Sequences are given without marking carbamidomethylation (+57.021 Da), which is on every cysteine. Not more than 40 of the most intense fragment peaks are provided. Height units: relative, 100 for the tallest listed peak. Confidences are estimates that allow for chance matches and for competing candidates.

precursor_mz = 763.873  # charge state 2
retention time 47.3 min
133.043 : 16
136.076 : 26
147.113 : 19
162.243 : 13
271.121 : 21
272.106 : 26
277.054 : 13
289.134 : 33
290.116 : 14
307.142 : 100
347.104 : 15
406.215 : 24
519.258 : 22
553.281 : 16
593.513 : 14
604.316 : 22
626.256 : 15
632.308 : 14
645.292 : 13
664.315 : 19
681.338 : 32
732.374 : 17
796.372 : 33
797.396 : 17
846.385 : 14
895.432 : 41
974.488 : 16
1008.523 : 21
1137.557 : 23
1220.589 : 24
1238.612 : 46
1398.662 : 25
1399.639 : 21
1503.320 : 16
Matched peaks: 133.043 [immonium C(cam)], 147.113 [y1+], 271.121 [b2-H2O+], 272.106 [b2-NH3+], 289.134 [b2+], 290.116 [y2-NH3+], 307.142 [y2+], 406.215 [y3+], 553.281 [y4+], 604.316 [a5+], 632.308 [b5+], 664.315 [y5-NH3+], 681.338 [y5+], 796.372 [y6+], 895.432 [y7+], 1008.523 [y8+], 1137.557 [y9+], 1220.589 [b10+], 1238.612 [y10+], 1398.662 [y11+]
Possible peptides:
1. KCTEIVDQFVCK, high, 99%
Modifications: only the fixed ones | Elemental formula: C65H107N17O21S2 | Bonds covered: 11 of 11 | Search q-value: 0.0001 | Protein: Protein Wnt-5a (Wnt5a, P22725) | Measured neutral mass: 1525.731 Da

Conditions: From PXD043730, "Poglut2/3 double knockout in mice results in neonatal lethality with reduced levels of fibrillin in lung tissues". The sample originates from Mus musculus. The protein sample was treated with trypsin for digestion. Acquired on Q Exactive with HCD.